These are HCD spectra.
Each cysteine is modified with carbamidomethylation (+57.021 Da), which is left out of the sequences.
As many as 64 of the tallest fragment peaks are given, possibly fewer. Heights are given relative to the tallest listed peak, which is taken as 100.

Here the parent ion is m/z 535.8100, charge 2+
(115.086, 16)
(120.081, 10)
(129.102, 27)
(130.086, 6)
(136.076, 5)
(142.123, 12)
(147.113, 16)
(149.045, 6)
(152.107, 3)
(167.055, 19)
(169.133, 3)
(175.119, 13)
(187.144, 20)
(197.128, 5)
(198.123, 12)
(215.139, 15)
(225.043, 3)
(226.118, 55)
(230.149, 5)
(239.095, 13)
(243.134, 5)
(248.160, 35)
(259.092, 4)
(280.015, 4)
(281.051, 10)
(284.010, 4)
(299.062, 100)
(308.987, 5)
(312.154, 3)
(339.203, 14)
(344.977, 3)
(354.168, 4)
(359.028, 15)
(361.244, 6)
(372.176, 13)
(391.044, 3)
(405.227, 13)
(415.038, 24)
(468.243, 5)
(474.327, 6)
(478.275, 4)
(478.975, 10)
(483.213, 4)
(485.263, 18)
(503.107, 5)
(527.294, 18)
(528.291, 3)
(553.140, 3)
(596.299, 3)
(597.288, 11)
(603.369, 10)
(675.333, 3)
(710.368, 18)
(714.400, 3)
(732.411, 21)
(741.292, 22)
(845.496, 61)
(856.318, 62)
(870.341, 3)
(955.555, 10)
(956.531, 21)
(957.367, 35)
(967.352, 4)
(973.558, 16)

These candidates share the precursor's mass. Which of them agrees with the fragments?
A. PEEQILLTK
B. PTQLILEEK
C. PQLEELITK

Answer: C
How many b and y ions does each candidate match? 7 for A, 2 for B and 13 for C.

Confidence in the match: very high
Explained peaks: 129.102 -> y1-H2O, 130.086 -> y1-NH3, 147.113 -> y1, 198.123 -> a2, 226.118 -> b2, 230.149 -> y2-H2O, 248.160 -> y2, 339.203 -> b3, 354.168 -> internal-LEE-H2O, 361.244 -> y3, 372.176 -> internal-LEE, 468.243 -> b4, 474.327 -> y4, 478.275 -> y8-H2O 2+, 485.263 -> internal-LEEL, 527.294 -> prec-NH3 2+, 597.288 -> b5, 603.369 -> y5, 710.368 -> b6, 714.400 -> y6-H2O, 732.411 -> y6, 845.496 -> y7, 956.531 -> y8-NH3, 973.558 -> y8